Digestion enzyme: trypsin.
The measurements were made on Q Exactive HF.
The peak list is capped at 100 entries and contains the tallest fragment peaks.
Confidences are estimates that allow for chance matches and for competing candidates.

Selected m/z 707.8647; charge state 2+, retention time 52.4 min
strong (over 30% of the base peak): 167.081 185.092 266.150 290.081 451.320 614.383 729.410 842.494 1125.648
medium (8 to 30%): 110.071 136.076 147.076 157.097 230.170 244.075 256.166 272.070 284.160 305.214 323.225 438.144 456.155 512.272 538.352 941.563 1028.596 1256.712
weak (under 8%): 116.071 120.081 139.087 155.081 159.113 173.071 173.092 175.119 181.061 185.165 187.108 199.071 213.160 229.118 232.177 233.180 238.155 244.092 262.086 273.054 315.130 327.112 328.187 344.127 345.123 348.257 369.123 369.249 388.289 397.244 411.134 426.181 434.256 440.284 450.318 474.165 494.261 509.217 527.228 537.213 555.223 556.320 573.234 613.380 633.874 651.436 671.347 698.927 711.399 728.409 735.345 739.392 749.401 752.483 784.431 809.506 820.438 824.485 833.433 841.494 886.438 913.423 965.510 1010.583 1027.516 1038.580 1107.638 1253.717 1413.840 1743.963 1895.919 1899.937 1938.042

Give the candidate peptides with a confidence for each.
EC(cam)PSVLDYK(tmtpro)
Probability correct: 99%

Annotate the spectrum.
451.320 [y1] | 614.383 [y2] | 729.410 [y3] | 842.494 [y4] | 941.563 [y5] | 1028.596 [y6] | 1125.648 [y7] | 290.081 [b2] | 474.165 [b4] | 573.234 [b5] | 711.399 [y3-H2O] | 824.485 [y4-H2O] | 1010.583 [y6-H2O] | 1107.638 [y7-H2O] | 272.070 [b2-H2O] | 369.123 [b3-H2O] | 456.155 [b4-H2O] | 555.223 [b5-H2O] | 262.086 [a2] | 157.097 [int(PS-CO)] | 159.113 [int(SV-CO)] | 167.081 [int(PS-H2O)] | 185.092 [int(PS)] | 185.165 [int(VL-CO)] | 187.108 [int(SV)] | 213.160 [int(VL)] | 229.118 [int(LD)] | 266.150 [int(PSV-H2O)] | 284.160 [int(PSV)] | 327.112 [int(C(cam)PS-H2O)] | 328.187 [int(VLD)] | 345.123 [int(C(cam)PS)] | 397.244 [int(PSVL)] | 512.272 [int(PSVLD)] | 136.076 [imm(Y)] | 305.214 [tag ion]